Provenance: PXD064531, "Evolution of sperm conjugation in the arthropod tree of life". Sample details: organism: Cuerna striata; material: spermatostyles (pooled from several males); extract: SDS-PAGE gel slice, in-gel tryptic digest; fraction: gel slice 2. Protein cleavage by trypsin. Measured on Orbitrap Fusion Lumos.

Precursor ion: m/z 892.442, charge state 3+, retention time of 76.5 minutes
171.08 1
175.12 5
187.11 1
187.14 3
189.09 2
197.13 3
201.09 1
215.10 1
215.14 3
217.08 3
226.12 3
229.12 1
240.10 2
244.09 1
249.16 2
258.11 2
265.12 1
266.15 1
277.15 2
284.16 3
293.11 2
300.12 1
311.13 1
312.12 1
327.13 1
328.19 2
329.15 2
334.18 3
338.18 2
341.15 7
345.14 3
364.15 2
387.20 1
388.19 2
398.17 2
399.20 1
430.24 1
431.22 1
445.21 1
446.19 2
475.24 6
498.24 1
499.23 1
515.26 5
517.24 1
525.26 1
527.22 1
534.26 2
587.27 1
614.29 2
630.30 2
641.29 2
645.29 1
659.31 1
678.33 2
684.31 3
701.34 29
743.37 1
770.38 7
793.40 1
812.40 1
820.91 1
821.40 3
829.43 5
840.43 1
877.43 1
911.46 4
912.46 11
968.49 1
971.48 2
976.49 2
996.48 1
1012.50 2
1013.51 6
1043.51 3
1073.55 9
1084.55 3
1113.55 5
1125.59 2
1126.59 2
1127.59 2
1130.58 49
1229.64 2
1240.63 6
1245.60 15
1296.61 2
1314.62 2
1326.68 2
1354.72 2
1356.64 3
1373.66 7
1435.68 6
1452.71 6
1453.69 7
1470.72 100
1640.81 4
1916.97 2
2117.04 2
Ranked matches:
1. LTSEQAEYLGIPQDGPFKPEHYR - 0.99
Molecular formula: C121H179N31O38
Calculated mass: 2674.3027 Da
Intensity explained: 74%
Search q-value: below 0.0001
Residues whose order the peaks leave open: L1-T2, S3-Q5, A6-E7, Y8-L9, G10-I11, P19-E20
Fragment matches: [(1470.72, "y12"), (1130.58, "y9"), (701.34, "y5"), (1245.60, "y10"), (1073.55, "y8"), (1373.66, "y11"), (341.15, "internal PQD"), (1453.69, "y12-NH3"), (475.24, "y3"), (1452.71, "y12-H2O"), (829.43, "y6"), (175.12, "y1"), (1113.55, "y9-NH3"), (1640.81, "y14"), (684.31, "y5-NH3"), (1356.64, "y11-NH3"), (217.08, "internal SE"), (345.14, "internal SEQ"), (197.13, "b2-H2O"), (226.12, "internal PQ"), (187.14, "a2"), (284.16, "b3-H2O"), (215.14, "b2"), (334.18, "internal YLG"), (976.49, "y7"), (364.15, "internal AEY"), (1916.97, "y16"), (277.15, "internal YL"), (329.15, "internal EQA"), (293.11, "internal EY"), (189.09, "internal TS"), (2117.04, "y18"), (398.17, "internal PQDG"), (258.11, "internal EQ"), (249.16, "internal YL-CO"), (240.10, "internal EQ-H2O"), (446.19, "internal TSEQ"), (678.33, "y11-H2O 2+"), (338.18, "y2"), (820.91, "y14 2+"), (311.13, "internal EQA-H2O"), (201.09, "internal AE"), (171.08, "internal TS-H2O"), (812.40, "y6-NH3"), (265.12, "internal EY-CO"), (327.13, "internal SEQ-H2O"), (244.09, "internal QD")]
Apparently also in the isolation window: VGEGSLNLTPAIDQPDR, charge 2, m/z 891.46; its peaks: y3 387.20, y4 515.26, y8 911.46, y10 1125.59